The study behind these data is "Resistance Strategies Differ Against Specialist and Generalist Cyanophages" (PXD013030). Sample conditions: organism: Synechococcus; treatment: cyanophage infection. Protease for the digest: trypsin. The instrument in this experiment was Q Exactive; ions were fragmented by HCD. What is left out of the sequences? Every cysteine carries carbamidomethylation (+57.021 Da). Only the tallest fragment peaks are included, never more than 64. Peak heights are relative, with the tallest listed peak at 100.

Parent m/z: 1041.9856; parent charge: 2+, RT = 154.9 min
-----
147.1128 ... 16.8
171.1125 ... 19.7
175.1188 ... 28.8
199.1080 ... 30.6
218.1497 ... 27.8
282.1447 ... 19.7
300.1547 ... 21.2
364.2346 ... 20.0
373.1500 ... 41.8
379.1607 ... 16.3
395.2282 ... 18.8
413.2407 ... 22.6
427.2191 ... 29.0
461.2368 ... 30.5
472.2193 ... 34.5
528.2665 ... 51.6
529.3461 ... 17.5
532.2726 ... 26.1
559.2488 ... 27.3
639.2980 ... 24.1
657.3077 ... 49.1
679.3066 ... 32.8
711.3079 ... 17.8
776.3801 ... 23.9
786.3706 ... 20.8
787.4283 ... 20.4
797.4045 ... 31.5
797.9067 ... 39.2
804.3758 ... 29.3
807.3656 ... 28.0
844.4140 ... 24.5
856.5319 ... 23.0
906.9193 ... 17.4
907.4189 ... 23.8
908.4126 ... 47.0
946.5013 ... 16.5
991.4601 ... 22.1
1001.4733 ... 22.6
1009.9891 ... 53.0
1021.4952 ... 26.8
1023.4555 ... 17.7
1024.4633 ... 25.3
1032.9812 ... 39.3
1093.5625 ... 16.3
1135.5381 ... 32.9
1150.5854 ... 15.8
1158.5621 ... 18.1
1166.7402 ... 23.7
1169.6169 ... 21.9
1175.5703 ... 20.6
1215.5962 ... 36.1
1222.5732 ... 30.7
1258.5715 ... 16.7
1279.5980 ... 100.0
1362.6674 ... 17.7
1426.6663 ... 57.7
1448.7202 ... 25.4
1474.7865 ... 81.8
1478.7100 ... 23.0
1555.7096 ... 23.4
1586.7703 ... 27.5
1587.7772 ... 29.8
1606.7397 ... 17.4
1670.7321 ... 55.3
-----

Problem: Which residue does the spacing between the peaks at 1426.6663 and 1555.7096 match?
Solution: For a gap of 129.0433, the match is glutamate (E), with residue mass 129.0426.

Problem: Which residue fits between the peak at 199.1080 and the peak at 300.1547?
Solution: They sit 101.0467 apart, and that matches threonine (T) (residue mass 101.0477).

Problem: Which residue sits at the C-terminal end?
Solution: Lysine [K].

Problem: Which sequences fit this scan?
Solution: TPTLDEFGSNLTQM(ox)ANEAK [0.99]

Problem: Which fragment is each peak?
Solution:
y1: 147.1128
a2: 171.1125
b2: 199.1080
y2: 218.1497
b3-H2O: 282.1447
b3: 300.1547
b4-H2O: 395.2282
b4: 413.2407
int(PTLD): 427.2191
y4: 461.2368
b5: 528.2665
y5: 532.2726
b6-H2O: 639.2980
b6: 657.3077
y6: 679.3066
a7: 776.3801
b7-H2O: 786.3706
b7: 804.3758
y7: 807.3656
y8-CH4SO: 844.4140
y8: 908.4126
y18^2: 991.4601
p-CH4SO^2: 1009.9891
y9: 1021.4952
p-H2O^2: 1032.9812
y10: 1135.5381
b11: 1175.5703
y12-CH4SO: 1215.5962
y11: 1222.5732
y12: 1279.5980
y13-CH4SO: 1362.6674
y13: 1426.6663
y14: 1555.7096
y15-CH4SO: 1606.7397
y15: 1670.7321

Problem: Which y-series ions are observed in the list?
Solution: y1, y2, y4, y5, y6, y7, y8, y9, y10, y11, y12, y13, y14, y15 and y18.

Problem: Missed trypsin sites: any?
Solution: None.

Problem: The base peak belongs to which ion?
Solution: m/z 1279.5980 corresponds to y12, i.e. the last 12 residues (GSNLTQMANEAK), charge 1+.

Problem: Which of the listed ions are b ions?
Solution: b2, b3, b4, b5, b6, b7 and b11.